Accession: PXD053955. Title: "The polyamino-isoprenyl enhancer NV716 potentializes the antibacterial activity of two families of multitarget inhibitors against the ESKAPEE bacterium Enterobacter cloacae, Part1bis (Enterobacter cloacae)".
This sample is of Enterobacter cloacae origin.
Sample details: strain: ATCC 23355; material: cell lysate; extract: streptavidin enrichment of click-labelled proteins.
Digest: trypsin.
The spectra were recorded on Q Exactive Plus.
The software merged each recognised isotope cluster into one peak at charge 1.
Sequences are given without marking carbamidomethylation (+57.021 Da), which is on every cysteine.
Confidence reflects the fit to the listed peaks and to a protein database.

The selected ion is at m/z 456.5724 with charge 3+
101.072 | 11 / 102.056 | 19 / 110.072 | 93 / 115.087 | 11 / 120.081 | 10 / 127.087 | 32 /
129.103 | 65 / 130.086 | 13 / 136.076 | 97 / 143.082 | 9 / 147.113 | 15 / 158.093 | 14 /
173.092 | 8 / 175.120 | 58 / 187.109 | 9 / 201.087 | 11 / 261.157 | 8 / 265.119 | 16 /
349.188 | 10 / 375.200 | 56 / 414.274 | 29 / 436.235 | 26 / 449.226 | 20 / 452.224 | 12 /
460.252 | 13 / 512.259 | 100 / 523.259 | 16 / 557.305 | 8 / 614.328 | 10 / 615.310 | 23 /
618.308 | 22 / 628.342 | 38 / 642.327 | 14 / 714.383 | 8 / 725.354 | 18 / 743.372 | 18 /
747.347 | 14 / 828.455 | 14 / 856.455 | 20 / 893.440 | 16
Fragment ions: 175.12 = y1 | 375.20 = y3 | 512.26 = y4 | 642.33 = b5 | 743.37 = b6 | 856.46 = b7 | 158.09 = y1-NH3 | 725.35 = b6-H2O | 102.06 = a1 | 614.33 = a5 | 828.46 = a7 | 173.09 = int(AE-CO) | 201.09 = int(AE) | 110.07 = immonium H
Possible identities:
#1 ENRIETLHAER, 99%
Modifications: none; Elemental formula: C56H94N20O20; Mass error: +0.0 ppm; Explained intensity: 45%; Bonds covered: 5 of 10; From protein: Chromosome partition protein MukB (mukB, A0A7H8UJE4); Location: 784-794; Residues the ladder does not order: E1-E5, A9-E10